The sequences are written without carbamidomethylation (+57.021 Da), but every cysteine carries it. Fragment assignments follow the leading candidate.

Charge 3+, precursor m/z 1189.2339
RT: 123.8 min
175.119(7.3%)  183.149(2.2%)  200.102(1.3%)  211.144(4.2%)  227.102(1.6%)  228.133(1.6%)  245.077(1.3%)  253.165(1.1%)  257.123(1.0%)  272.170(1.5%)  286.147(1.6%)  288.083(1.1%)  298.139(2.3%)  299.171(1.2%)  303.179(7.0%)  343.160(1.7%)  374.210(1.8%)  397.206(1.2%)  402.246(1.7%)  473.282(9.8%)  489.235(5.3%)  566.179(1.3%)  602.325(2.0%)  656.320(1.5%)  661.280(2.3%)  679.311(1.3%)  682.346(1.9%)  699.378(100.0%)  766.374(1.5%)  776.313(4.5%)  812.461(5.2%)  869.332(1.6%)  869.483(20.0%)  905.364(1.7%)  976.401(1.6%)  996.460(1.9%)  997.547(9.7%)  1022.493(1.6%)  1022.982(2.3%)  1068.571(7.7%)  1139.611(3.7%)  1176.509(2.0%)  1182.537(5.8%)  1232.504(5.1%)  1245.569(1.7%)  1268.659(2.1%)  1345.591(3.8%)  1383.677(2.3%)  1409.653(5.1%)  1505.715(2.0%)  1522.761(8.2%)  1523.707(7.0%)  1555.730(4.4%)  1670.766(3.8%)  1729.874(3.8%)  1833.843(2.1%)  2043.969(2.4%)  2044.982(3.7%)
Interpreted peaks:
mz,ion
175.119,y1 +R
303.179,y2 +Q
402.246,y3 +V
473.282,y4 +A
602.325,y5 +E
699.378,y6 +P
812.461,y7 +I
869.483,y8 +G
997.547,y9 +Q
1068.571,y10 +A
1139.611,y11 +A
1268.659,y12 +E
1383.677,y13 +D
1555.730,y15 +GD
1670.766,y16 +D
1833.843,y17 +Y
2043.969,y19 +PL
1022.493,y19++
766.374,b7
996.460,b9 +TE
1182.537,b11 +AD
1409.653,b13 +LN
1522.761,b14 +L
286.147,y2-NH3
682.346,y6-NH3
1523.707,y28-H2O++
1505.715,b14-NH3
183.149,internal LP-CO
200.102,internal AQ
211.144,internal LP
227.102,internal PE
228.133,internal LN
245.077,internal DE
257.123,internal AQG
288.083,internal DGD
298.139,internal PEA
299.171,internal QGI
343.160,internal DLN
374.210,internal PLY
397.206,internal GIPE
489.235,internal PLYD
661.280,internal PLYDGD
2044.982,y19 isotope
Ranked matches:
1. LFGPSTYTEADLNLPLYDGDDEAAQGIPEAVQR - 99%
Modifications: none | Chemical formula: C157H237N39O56 | Calculated mass: 3564.6896 Da | Precursor error: -2.7 ppm | Share of listed intensity explained: 88% | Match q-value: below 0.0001 | Protein's organism: Ruegeria pomeroyi | Measured neutral mass: 3564.680 Da

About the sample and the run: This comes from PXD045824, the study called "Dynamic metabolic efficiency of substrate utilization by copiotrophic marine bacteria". Species listed for the study: Alteromonas macleodii and Ruegeria pomeroyi DSS-3. Conditions of this sample: strain: DSS-3; material: cells; medium: acetate. Digested with trypsin. Recorded on Orbitrap Fusion.